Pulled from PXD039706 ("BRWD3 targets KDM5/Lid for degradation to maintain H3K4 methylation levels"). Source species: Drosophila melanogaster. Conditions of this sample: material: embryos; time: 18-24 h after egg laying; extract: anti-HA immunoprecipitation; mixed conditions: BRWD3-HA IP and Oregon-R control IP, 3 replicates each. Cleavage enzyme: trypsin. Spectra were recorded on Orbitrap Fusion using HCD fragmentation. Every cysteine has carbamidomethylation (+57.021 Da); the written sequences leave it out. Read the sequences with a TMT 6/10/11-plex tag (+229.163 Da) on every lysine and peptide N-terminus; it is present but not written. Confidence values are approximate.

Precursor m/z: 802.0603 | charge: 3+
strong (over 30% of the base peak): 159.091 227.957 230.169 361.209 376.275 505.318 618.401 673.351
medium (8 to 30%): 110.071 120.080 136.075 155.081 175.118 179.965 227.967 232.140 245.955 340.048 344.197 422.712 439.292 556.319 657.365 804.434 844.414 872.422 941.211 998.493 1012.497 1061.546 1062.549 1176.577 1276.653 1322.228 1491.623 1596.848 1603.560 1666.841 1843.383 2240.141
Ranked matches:
1. MPTNNGPGMVDAWFTGPGLGR (confident, 99%)
Molecular formula: C103[13C]4H163N28[15N]O30S2 | Calculated mass: 2403.1667 Da | Error: -3.2 ppm | Explained intensity: 43% | Bond coverage: 11 of 20 | Protein: Protein ref(2)P (ref(2)P, P14199) | Protein's organism: Drosophila melanogaster | Precursor neutral mass: 2403.159 Da
Ions assigned: 120.08 -> Imm-F, 159.09 -> Imm-W, 175.12 -> y1+, 230.17 -> tag ion, 232.14 -> y2+, 361.21 -> b1+, 556.32 -> y6+, 657.37 -> y7+, 673.35 -> b4+, 804.43 -> y8+, 844.41 -> b6+, 998.49 -> b8+, 1061.55 -> y10+, 1062.55 -> y10+ M+1, 1176.58 -> y11+